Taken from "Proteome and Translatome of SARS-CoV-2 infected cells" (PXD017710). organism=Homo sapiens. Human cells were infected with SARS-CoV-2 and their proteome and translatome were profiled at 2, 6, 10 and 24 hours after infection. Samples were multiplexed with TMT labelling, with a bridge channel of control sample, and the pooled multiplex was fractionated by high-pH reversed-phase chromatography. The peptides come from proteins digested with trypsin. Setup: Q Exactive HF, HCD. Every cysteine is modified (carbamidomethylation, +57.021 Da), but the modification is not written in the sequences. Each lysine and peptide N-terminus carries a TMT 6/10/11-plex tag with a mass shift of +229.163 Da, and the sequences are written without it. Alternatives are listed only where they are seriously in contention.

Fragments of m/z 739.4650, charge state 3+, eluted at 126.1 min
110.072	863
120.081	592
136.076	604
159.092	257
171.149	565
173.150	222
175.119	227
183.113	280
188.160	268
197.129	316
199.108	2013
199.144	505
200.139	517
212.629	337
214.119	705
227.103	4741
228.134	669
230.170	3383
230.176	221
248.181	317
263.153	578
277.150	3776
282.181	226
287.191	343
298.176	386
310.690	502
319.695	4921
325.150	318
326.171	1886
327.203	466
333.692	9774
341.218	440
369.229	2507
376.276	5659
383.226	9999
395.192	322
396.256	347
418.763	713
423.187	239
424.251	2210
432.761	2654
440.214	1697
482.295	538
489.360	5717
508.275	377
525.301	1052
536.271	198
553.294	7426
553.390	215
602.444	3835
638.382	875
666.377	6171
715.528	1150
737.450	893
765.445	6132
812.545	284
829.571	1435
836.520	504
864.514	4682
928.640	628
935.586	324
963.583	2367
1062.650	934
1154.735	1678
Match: GHEIVVVVPEVNLLLK, probability 99%
Calculated monoisotopic mass: 2215.3710 Da
Explained intensity: 87%
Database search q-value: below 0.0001
Protein: UDP-glucuronosyltransferase 1A6 (UGT1A6, P19224)
Neutral mass: 2215.373 Da
Stretches of unproven order: P9-E10
Fragment assignments:
376.276 y1
489.360 y2
602.444 y3
715.528 y4
829.571 y5
928.640 y6
1154.735 y8
287.191 b1
424.251 b2
212.629 b2 2+
553.294 b3
277.150 b3 2+
666.377 b4
333.692 b4 2+
765.445 b5
383.226 b5 2+
864.514 b6
432.761 b6 2+
963.583 b7
482.295 b7 2+
1062.650 b8
812.545 y5-NH3
396.256 a2
525.301 a3
638.382 a4
737.450 a5
836.520 a6
935.586 a7
171.149 int(VV-CO)
197.129 int(VP)
199.108 int(PE-CO)
199.144 int(VV)
200.139 int(NL-CO)
214.119 int(VN)
227.103 int(PE)
228.134 int(NL)
326.171 int(VPE)
327.203 int(VNL)
341.218 int(NLL)
440.214 int(PEVN)
110.072 H immonium
230.170 cleaved tag